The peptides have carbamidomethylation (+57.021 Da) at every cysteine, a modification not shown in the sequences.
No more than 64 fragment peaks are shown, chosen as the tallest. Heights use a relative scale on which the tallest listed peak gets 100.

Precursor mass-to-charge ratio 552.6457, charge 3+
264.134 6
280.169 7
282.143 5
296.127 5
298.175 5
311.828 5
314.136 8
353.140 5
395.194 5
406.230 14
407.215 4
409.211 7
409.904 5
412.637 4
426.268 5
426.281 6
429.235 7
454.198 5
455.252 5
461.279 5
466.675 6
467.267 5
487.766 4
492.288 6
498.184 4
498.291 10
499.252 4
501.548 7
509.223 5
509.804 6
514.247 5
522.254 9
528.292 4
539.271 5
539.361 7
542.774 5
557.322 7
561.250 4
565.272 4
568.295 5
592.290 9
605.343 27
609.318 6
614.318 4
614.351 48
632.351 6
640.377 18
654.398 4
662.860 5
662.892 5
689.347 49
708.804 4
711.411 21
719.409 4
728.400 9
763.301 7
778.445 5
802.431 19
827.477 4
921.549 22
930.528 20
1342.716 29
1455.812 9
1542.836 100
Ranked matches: {"LSIDPTVKLPADSTAK": "very high"}
Molecular formula: C73H126N18O25 | Theoretical neutral mass: 1654.9142 Da | Error: +0.7 ppm | Share of listed intensity explained: 57% | Cleavages seen: 9 of 15 | Source protein: Organic solvent resistance transport system Ttg2C protein (CCNA_03808, A0A0H3CE51) | Position in protein: 84-99 | Measured neutral mass: 1654.915 Da | Order not shown by the fragments: P5-V7, A11-D12, S13-K16
Explained peaks:
264.134 6 none
280.169 7 none
282.143 5 none
296.127 5 internal-DPT-H2O
298.175 5 internal-PTV
311.828 5 none
314.136 8 internal-DPT
353.140 5 none
395.194 5 none
406.230 14 y4
407.215 4 none
409.211 7 none
409.904 5 none
412.637 4 none
426.268 5 internal-PTVK
426.281 6 none
429.235 7 b4
454.198 5 none
455.252 5 none
461.279 5 none
466.675 6 none
467.267 5 none
487.766 4 none
492.288 6 none
498.184 4 none
498.291 10 none
499.252 4 none
501.548 7 none
509.223 5 none
509.804 6 none
514.247 5 none
522.254 9 none
528.292 4 none
539.271 5 none
539.361 7 none
542.774 5 none
557.322 7 none
561.250 4 none
565.272 4 none
568.295 5 none
592.290 9 y6
605.343 27 y12-H2O++
609.318 6 b6-H2O
614.318 4 none
614.351 48 y12++
632.351 6 none
640.377 18 none
654.398 4 none
662.860 5 y13-H2O++
662.892 5 none
689.347 49 y7
708.804 4 none
711.411 21 none
719.409 4 y14-H2O++
728.400 9 y14++
763.301 7 none
778.445 5 none
802.431 19 y8
827.477 4 none
921.549 22 none
930.528 20 y9
1342.716 29 y13
1455.812 9 y14
1542.836 100 y15

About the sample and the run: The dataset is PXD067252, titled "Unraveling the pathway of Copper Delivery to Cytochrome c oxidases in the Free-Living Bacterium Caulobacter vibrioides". The sample is from Caulobacter vibrioides NA1000. Sample details: strain: NA1000; material: whole cells. Digestion was done with trypsin. The data come from timsTOF Pro.